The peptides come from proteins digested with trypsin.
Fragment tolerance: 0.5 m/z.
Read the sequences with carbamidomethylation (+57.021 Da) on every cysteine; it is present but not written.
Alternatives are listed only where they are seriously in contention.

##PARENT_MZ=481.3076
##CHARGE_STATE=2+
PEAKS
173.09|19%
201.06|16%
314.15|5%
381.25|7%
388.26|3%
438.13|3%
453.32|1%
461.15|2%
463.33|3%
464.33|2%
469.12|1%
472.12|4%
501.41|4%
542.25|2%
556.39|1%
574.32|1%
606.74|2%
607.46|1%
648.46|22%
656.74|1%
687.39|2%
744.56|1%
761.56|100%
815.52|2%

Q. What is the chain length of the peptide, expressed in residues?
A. A total of 8 residues.

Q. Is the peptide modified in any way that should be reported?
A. Nope.

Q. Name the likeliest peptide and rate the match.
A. TVLFLIQK (0.99)

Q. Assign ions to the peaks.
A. y6 = 761.56 | y5 = 648.46 | a2 = 173.09 | b2 = 201.06 | y6^2 = 381.25 | b3 = 314.15 | y4 = 501.41 | y3 = 388.26 | b7 = 815.52 | b4 = 461.15 | b6 = 687.39 | b5 = 574.32